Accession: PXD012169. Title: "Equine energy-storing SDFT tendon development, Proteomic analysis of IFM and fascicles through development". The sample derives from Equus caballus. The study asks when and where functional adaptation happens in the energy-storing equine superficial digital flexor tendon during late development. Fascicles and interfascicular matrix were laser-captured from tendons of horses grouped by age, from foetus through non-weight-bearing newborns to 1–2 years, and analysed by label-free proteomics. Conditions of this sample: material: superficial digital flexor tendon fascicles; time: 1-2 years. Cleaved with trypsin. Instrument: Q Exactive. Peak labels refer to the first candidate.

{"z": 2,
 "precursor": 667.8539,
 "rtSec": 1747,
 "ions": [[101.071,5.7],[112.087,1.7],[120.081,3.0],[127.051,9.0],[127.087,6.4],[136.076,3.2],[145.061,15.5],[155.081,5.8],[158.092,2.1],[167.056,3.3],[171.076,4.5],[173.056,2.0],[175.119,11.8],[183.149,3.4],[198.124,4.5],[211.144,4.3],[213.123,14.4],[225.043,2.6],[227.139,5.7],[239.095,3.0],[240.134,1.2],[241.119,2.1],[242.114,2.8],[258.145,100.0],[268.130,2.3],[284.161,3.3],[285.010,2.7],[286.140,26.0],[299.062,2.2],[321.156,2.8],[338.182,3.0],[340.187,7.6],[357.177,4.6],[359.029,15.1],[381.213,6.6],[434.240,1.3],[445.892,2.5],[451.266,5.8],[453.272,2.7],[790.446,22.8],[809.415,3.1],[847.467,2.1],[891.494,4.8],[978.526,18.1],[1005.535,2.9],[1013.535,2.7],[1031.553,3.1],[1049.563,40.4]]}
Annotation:
y1+	175.12
y2+	338.18
y3+	451.27
y6+	790.45
y7+	891.49
y8+	978.53
y9+	1049.56
b1+	173.06
b2+	286.14
b3+	357.18
y1-NH3+	158.09
y2-NH3+	321.16
y3-NH3+	434.24
y9-H2O+	1031.55
b2-H2O+	268.13
a1+	145.06
a2+	258.15
internal PL-CO	183.15
internal PL	211.14
internal PLE	340.19
internal PLEL	453.27
immonium R-NH3	112.09
immonium Y	136.08
Candidate: (cam)-DIASTPLELYR (prob. 85%) or none of these (prob. 15%)
Chemical formula: C59H95N15O20; Mass error: +4.1 ppm; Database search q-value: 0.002; Taxon: Equus caballus; Neutral mass: 1333.693 Da; Residues the ladder does not order: P6-E8